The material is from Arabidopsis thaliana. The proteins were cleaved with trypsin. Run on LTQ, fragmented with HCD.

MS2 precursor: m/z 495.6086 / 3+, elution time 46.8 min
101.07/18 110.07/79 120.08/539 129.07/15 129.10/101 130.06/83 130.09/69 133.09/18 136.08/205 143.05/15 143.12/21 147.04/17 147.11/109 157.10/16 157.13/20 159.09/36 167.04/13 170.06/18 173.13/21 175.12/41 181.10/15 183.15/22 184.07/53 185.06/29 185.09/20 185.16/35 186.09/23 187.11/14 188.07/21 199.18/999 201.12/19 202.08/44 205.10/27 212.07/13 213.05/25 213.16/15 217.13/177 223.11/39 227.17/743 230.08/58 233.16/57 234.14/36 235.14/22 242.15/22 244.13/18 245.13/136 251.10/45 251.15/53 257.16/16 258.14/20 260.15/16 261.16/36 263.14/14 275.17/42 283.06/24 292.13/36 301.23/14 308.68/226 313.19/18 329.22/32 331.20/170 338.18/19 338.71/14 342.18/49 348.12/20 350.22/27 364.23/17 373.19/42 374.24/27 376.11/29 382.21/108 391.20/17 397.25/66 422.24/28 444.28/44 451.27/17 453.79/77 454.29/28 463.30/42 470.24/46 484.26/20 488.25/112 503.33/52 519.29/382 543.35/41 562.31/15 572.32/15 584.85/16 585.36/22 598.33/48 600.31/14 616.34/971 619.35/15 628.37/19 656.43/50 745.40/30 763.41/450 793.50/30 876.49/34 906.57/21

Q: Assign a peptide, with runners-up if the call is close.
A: NDSYVLHLVLPSK (0.99)

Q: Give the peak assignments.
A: Imm-Y at 136.08, y3 at 331.20, y1 at 147.11, y1-H2O at 129.10, Imm-H at 110.07, y8^2 at 453.79, y1-NH3 at 130.09, y7^2 at 397.25, b2 at 230.08, y9^2 at 503.33, y6 at 656.43, a2 at 202.08, y4 at 444.28, y5 at 543.35, y2 at 234.14, y7 at 793.50, b2-NH3 at 213.05, y10^2+i at 585.36, y8 at 906.57, y11^2 at 628.37, y3-H2O at 313.19, y3-H2O^2 at 157.10, y10^2 at 584.85, b2-H2O at 212.07

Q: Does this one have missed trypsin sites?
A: Zero missed sites.

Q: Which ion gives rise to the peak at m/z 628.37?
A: That peak, m/z 628.37, is y11^2: the last 11 residues (SYVLHLVLPSK), charge 2+.

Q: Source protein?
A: 26S proteasome regulatory subunit 8 homolog A (RPT6A, Q9C5U3), residues 130 to 142; it is shared, with other genes numbering 2.